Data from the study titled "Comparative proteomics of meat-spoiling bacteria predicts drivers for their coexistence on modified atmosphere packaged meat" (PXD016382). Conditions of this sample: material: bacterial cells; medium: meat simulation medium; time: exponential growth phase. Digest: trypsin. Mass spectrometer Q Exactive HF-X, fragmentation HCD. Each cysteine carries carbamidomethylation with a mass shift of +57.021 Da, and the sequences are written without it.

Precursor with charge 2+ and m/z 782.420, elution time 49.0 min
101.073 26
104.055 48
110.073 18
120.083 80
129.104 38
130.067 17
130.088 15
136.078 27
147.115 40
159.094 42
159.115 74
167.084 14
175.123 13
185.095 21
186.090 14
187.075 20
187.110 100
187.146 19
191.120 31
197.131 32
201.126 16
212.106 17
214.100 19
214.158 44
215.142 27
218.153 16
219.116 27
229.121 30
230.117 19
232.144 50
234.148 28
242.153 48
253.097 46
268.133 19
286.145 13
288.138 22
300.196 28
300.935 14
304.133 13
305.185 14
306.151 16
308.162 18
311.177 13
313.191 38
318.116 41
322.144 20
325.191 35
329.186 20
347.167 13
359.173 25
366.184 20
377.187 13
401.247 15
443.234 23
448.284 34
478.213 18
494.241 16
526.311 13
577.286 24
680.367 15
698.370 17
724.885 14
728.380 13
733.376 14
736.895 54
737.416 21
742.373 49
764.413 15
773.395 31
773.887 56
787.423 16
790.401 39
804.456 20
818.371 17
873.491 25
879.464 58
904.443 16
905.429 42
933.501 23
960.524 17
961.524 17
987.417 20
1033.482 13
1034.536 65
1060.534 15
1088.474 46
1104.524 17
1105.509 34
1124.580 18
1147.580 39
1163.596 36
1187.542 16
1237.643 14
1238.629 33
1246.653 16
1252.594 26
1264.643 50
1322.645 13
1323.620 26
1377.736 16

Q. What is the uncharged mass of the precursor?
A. Neutral mass: 1562.825 Da; formula: (m/z − 1.00728) × 2.

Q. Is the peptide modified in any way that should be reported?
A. No, none to report.

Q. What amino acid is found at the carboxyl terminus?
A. It is lysine (K).

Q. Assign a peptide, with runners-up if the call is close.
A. SVLTETEENITLSK
Certainty: secure, 99%
Other candidates: -

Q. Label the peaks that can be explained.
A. 129.104 is y1-18, 130.088 is y1-17, 147.115 is y1, 159.115 is a2, 187.110 is b2, 234.148 is y2, 300.196 is b3, 311.177 is NIT-18 internal, 329.186 is NIT internal, 401.247 is b4, 448.284 is y4, 680.367 is y12-18(2+), 742.373 is b7-18, 787.423 is y7-17, 804.456 is y7, 933.501 is y8, 1163.596 is y10, 1264.643 is y11, 1377.736 is y12

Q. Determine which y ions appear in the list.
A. y1, y2, y4, y7, y8, y10, y11 and y12.

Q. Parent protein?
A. N-acetyltransferase (BTBSAS_280016, A0A1D2K1M5, Brochothrix thermosphacta), residues 142 to 155.

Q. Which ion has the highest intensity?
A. What appears at m/z 187.110 is b2, namely the first 2 residues (SV), charge 1+.